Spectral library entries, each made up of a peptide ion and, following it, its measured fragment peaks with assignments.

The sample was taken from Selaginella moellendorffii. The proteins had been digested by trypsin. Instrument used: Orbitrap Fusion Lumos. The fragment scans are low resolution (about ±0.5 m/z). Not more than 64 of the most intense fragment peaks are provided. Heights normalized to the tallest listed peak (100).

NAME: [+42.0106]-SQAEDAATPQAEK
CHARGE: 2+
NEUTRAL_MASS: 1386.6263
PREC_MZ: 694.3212
513.2|8;
572.4|75 = y5;
573.4|19 = b5;
586.7|32;
587.6|9;
594.6|7;
612.9|11;
629.4|6;
630.2|14 = y12++;
636.6|9;
644.4|40 = b6;
645.4|29;
646.4|23;
655.4|8 = y6-H2O;
657.5|26;
658.5|6;
659.4|9;
660.6|12;
662.4|6;
663.6|27;
664.6|8;
666.3|11;
668.2|54;
669.5|7;
672.6|6;
673.5|72 = y6;
674.8|15;
675.9|41;
676.8|34;
677.6|23;
678.4|8;
679.8|12;
681.9|12;
682.8|37;
683.7|10;
684.8|17;
685.7|100 = precursor-H2O++;
686.6|13;
715.5|51 = b7;
716.5|7 = b7 iso1;
727.0|15;
728.7|6;
734.5|11;
744.6|23 = y7;
745.5|13 = y7 iso1;
782.0|8;
784.1|9;
798.8|7;
816.5|62 = b8;
817.5|25 = b8 iso1;
832.8|11;
839.9|6;
861.2|18;
862.4|8;
882.6|7;
895.3|6;
915.1|11;
930.7|14 = y9;
931.8|7 = y9 iso1;
944.4|8;
953.4|20;
1041.7|7;
1042.9|6;
1242.4|6
Posterior probability: 0.99